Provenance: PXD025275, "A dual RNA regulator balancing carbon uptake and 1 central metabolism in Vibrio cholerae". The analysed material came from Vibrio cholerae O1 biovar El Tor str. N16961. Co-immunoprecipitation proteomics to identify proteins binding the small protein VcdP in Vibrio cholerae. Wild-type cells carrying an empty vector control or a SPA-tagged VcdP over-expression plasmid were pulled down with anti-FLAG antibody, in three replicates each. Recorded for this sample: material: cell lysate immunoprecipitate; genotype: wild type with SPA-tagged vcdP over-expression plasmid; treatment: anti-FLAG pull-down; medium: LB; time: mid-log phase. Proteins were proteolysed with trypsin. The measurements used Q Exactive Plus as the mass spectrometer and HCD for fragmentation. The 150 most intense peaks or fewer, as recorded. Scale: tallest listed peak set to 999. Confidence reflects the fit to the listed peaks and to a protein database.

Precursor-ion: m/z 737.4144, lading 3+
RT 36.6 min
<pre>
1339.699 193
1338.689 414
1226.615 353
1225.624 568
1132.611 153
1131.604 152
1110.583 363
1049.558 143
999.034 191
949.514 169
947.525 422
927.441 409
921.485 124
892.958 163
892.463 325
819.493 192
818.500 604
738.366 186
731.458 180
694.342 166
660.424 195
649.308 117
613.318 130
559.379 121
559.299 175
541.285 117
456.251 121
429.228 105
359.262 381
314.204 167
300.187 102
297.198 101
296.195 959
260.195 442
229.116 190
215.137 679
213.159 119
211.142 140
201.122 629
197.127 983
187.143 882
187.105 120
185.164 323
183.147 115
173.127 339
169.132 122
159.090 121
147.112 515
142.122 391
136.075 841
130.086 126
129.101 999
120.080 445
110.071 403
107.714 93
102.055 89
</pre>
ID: ITVLDTTKLDYESATSIVLK
How sure: 0.99
Modified residues: none | Formula: C99H168N22O34 | Monoisotopic mass: 2209.2093 Da | Bonds covered: 14 of 19 | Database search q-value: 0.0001 | Observed mass: 2209.221 Da | Stretches of unproven order: I1-T2, D5-K8, S16-I17
Explained peaks:
102.055 → immonium E
129.101 → y1-H2O
130.086 → y1-NH3
136.075 → immonium Y
147.112 → y1
173.127 → int TV-CO
185.164 → int VL-CO
187.143 → a2
197.127 → b2-H2O
201.122 → int TV
213.159 → int VL
215.137 → b2
229.116 → int LD
260.195 → y2
296.195 → b3-H2O
297.198 → b3-H2O iso1
300.187 → int SIV
314.204 → b3
359.262 → y3
429.228 → int TVLD
559.379 → y5
613.318 → y11++
660.424 → y6
731.458 → y7
818.500 → y8
892.463 → y16++
892.958 → y16++ iso1
947.525 → y9
1110.583 → y10
1225.624 → y11
1338.689 → y12
1339.699 → y12 iso1